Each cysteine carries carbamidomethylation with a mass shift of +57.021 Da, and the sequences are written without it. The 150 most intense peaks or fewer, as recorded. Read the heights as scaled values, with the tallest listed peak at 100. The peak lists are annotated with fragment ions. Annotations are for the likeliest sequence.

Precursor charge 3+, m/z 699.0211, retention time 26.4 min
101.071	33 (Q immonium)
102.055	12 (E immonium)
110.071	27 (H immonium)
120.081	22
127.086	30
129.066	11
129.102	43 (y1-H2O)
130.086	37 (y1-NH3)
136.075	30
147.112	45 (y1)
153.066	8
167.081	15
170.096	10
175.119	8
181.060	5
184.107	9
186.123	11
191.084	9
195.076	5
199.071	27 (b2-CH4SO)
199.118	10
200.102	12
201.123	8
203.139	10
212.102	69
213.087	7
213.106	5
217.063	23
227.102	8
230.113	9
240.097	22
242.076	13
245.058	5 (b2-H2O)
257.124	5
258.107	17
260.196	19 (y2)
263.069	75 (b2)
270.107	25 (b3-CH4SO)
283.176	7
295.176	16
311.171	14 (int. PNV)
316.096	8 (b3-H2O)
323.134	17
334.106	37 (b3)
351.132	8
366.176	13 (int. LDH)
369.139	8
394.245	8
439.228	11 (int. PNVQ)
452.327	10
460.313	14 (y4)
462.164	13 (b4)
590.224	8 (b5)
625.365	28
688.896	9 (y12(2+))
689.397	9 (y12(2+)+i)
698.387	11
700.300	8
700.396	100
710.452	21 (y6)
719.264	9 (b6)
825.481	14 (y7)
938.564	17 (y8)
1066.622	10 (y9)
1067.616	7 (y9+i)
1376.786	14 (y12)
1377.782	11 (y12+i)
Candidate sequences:
  M[+15.9949]DAQQEPNVQLDHLSLLK - 99%
Modified residues: oxidation on M1
Monoisotopic mass: 2094.0416 Da
From protein: Nucleobindin-1 (NUCB1, A0A3Q2KN19)
Species: Equus caballus
Neutral mass: 2094.041 Da

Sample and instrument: The specimen is from Equus caballus. Recorded for this sample: material: synovial fluid; extract: ProteoMiner depleted. Proteins were cut into peptides with trypsin. The instrument was Q Exactive.